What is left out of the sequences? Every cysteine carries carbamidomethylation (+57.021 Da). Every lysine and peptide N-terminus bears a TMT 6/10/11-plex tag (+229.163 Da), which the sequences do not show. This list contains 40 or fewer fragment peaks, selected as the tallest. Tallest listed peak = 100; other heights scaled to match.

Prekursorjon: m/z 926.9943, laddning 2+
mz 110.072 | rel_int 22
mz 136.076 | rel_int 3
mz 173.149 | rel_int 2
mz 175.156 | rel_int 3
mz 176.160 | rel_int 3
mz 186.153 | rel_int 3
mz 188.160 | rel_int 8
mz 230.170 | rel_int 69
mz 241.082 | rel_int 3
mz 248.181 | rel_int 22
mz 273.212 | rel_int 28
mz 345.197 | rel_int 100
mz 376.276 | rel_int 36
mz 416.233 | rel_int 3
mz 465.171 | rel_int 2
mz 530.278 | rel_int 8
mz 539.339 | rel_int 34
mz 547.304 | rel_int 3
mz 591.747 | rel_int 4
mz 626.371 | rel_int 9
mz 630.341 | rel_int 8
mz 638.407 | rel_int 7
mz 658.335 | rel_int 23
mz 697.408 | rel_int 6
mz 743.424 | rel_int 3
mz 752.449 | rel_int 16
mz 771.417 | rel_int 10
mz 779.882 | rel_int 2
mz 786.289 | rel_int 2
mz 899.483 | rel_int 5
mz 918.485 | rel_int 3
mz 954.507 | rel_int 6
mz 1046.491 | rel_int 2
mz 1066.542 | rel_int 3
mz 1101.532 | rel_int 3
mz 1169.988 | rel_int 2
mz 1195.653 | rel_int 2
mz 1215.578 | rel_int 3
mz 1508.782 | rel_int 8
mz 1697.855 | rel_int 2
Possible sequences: {"N(+0.98)ANQIQSDNVYK": "firm, 99%"}
Mods: deamidation on N1; Theoretical neutral mass: 1851.9732 Da; Explained intensity: 72%; Bond coverage: 10 of 11; Protein match: Nebulin (Neb, A0A571BF58); Protein positions: 1421-1432; Precursor neutral mass: 1851.974 Da; Order not fixed by the main ion series: S7-D8
Peaks accounted for:
ion	m/z
imm Y	136.08
whole tag	230.17
b_1	345.20
y_1	376.28
b_2	416.23
b_3	530.28
y_2	539.34
a_4	630.34
y_3	638.41
b_4	658.34
a_5	743.42
y_4	752.45
b_5	771.42
b_6	899.48
precursor-NH3(2+)	918.49
y_6	954.51
b_8	1101.53
y_8	1195.65
b_9	1215.58
y_11	1508.78

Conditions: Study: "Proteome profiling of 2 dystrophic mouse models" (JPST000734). Sampled organism(s): Mus musculus. Sample details: strain: C57BL/6 background; material: tibialis anterior muscle; health: mixed: healthy and Duchenne muscular dystrophy models; multiplexed genotypes: wild type, mdx, mdx52 (3 mice each); fraction: IEF fraction 11. Digestion: trypsin. The instrument in this experiment was Q Exactive; ions were fragmented by HCD.